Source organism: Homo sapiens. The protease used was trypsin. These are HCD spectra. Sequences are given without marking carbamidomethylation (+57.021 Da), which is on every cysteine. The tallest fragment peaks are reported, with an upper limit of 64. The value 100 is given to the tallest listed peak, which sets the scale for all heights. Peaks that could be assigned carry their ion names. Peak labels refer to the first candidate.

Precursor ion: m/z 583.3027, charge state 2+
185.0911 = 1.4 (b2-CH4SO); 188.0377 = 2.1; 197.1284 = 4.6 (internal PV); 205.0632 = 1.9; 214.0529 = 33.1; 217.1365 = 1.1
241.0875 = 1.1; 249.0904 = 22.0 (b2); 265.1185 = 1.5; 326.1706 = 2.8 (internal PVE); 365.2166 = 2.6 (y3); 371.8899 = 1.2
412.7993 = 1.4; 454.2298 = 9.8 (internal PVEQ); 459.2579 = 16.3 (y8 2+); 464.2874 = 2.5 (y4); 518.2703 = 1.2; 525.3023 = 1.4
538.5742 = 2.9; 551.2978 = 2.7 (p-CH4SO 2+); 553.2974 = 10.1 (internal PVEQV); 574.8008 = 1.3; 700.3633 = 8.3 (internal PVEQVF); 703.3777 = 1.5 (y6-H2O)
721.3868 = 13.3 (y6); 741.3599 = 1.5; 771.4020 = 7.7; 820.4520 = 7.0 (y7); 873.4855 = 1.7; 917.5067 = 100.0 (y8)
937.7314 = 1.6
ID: TM(ox)PVEQVFAK
Chance of being right: 99%
Also possible: none in contention
Formula: C52H84N12O16S
Error: +5.1 ppm
From protein: Receptor-type tyrosine-protein phosphatase F (PTPRF, P10586)
Residues: 1007-1016
Organism: Homo sapiens
Precursor neutral mass: 1164.591 Da
Order not fixed by the main ion series: T1-M2, E5-Q6, F8-K10